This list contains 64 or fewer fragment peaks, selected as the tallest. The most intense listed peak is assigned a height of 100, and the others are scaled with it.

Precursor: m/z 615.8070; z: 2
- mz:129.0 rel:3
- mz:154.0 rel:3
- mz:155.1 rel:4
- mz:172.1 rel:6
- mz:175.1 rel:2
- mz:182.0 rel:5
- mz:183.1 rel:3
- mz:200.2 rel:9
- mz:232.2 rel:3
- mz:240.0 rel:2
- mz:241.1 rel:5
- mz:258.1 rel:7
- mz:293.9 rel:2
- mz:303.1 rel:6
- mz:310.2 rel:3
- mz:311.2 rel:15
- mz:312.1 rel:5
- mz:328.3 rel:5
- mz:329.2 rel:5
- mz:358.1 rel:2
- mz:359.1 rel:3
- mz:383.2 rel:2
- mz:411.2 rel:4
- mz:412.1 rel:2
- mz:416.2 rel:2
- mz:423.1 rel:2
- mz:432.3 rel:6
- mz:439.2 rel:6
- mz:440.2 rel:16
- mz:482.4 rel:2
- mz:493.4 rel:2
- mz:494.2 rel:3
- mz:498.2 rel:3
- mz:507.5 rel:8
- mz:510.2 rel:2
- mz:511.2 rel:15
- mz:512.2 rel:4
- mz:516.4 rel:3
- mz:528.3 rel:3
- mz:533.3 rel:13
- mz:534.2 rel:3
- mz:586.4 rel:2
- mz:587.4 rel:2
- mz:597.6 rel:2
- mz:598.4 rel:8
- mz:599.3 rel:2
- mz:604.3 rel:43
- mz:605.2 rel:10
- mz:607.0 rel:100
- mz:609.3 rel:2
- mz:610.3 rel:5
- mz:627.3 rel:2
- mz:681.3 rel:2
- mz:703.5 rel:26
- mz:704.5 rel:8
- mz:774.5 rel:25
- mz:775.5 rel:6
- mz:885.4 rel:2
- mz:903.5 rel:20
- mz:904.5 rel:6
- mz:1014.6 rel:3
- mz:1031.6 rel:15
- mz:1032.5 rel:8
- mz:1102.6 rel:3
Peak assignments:
175.1,y1
232.2,y2
303.1,y3
432.3,y4
533.3,y5
604.3,y6
703.5,y7
774.5,y8
903.5,y9
1031.6,y10
1102.6,y11
200.2,b2
328.3,b3
528.3,b5
627.3,b6
586.4,y6-H2O
1014.6,y10-NH3
507.5,y10-H2O++
182.0,b2-H2O
310.2,b3-H2O
311.2,b3-NH3
439.2,b4-H2O
440.2,b4-NH3
510.2,b5-H2O
511.2,b5-NH3
609.3,b6-H2O
610.3,b6-NH3
681.3,b7-NH3
172.1,a2
607.0,precursor-H2O++
512.2,b5-NH3 13C
534.2,y5 13C
605.2,y6 13C
704.5,y7 13C
775.5,y8 13C
904.5,y9 13C
1032.5,y10 13C
Matches:
* QAQEAVATEAGR 99%
Chemical formula: C49H83N17O20
Calculated monoisotopic mass: 1229.6000 Da
Precursor error: -0.5 ppm
Explained intensity: 84%
Cleavages seen: 11 of 11
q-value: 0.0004
Protein match: Small ribosomal subunit protein uS2 (rpsB, Q72DQ5)
Location: 75-86
Order not fixed by the main ion series: none

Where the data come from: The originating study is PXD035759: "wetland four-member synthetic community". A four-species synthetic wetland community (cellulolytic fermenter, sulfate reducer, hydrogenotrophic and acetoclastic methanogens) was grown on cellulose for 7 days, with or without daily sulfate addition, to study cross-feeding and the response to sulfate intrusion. Conditions of this sample: organism: Ruminiclostridium cellulolyticum + Desulfovibrio vulgaris + Methanospirillum hungatei + Methanosaeta concilii; strain: H10 + Hildenborough + JF-1 + GP6; material: cells (quad-culture cell pellet); medium: modified VM medium with 10 g/L cellulose. Proteins were cut into peptides with trypsin. The mass spectrometer used was LTQ Orbitrap Elite, with HCD as the fragmentation method. Fragment masses are of low resolution, good to about 0.5 m/z.